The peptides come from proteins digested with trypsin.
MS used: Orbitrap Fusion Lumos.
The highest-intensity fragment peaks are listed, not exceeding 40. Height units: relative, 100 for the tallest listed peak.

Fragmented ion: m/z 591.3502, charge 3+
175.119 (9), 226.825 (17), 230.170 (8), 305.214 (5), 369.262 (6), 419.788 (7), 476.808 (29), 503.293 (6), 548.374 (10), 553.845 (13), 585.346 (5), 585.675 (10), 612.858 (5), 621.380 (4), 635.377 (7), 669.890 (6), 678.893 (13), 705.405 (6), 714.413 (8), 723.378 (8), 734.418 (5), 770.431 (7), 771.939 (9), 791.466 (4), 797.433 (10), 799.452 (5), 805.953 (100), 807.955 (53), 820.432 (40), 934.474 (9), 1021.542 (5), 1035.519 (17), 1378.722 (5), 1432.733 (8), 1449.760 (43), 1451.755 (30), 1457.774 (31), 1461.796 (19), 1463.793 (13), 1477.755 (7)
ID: [TMTpro]-K[TMTpro]TNPGYSAIGR (confidence 99%)
PTMs: a TMTpro tag on the N-terminus and a TMTpro tag on K1 | Formula: C66[13C]14H132N18[15N]4O22 | Monoisotopic mass: 1771.0238 Da | Mass error: +2.8 ppm | Measured neutral mass: 1771.029 Da
Labelled peaks:
  175.12 y1
  503.29 y5
  723.38 y7
  820.43 y8
  934.47 y9
  1035.52 y10
  369.26 b1^2
  419.79 b2^2
  476.81 b3^2
  553.85 b5^2
  635.38 b6^2
  678.89 b7^2
  714.41 b8^2
  669.89 b7-H2O^2
  705.41 b8-H2O^2
  585.35 parent-H2O^3
  585.68 parent-NH3^3
  305.21 cleaved tag